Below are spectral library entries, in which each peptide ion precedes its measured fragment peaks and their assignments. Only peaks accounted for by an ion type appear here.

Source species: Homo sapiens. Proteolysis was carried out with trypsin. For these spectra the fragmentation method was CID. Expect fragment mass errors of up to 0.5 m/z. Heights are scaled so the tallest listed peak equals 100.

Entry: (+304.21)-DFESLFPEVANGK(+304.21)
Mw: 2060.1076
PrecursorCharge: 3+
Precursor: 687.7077
moz: [451.3, 500.7, 508.3, 509.3, 509.8, 522.2, 605.3, 622.4, 623.2, 635.7, 675.8, 693.4, 720.4, 765.4, 805.8, 896.4, 1018.5, 1019.4, 1025.5, 1043.5, 1044.5]
ab: [31, 8, 31, 5, 38, 14, 13, 37, 7, 8, 8, 6, 35, 4, 20, 30, 14, 4, 4, 100, 37]
assignment: ["y1", "y7-18(2+)", "y2", "y2 M+1", "y7(2+)", "b6(2+)", "y3-17", "y3", "y3 M+1", "b8(2+)", "b9-18(2+)", "y4", "b10(2+)", "b4-18", "b12(2+)", "b5", "y7", "y7 M+1", "b6-18", "b6", "b6 M+1"]
Match confidence: 99%

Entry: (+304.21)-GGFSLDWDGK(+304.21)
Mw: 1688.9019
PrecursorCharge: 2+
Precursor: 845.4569
moz: [362.2, 419.3, 451.3, 508.3, 509.3, 538.3, 566.3, 623.3, 653.4, 748.4, 766.4, 767.3, 791.4, 809.4, 810.4, 836.4, 881.5, 882.4, 924.5, 1037.5, 1067.5, 1124.6, 1125.5, 1182.6, 1183.6, 1239.6, 1271.6, 1328.7]
ab: [3, 7, 17, 80, 6, 7, 12, 11, 12, 7, 14, 6, 8, 82, 23, 28, 90, 15, 18, 8, 10, 16, 4, 100, 25, 7, 5, 5]
assignment: ["b1", "b2", "y1", "y2", "y2 M+1", "a3", "b3", "y3", "b4", "b5-18", "b5", "b5 M+1", "y4-18", "y4", "y4 M+1", "parent-18(2+)", "b6", "b6 M+1", "y5", "y6", "b7", "y7", "y7 M+1", "b8", "b8 M+1", "b9", "y8", "y9"]
Match confidence: 99%

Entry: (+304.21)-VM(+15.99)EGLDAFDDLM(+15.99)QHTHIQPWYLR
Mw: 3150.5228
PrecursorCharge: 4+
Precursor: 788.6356
moz: [404.3, 451.3, 551.2, 680.3, 719.3, 734.4, 735.4, 737.4, 738.4, 763.8, 844.4, 850.4, 869.9, 927.3, 965.5, 985.5, 1036.4, 1059.0, 1094.0, 1152.0]
ab: [39, 100, 42, 34, 17, 66, 22, 88, 41, 18, 17, 27, 19, 24, 30, 97, 55, 90, 33, 80]
assignment: ["b1", "y3", "b2", "b3", "b4-18", "y5", "y5 M+1", "b4", "b4 M+1", "b11(2+)", "y6-18", "b5", "y13(2+)", "y14(2+)", "b6", "y15(2+)", "b7", "y16(2+)", "y17(2+)", "y18(2+)"]
Match confidence: 99%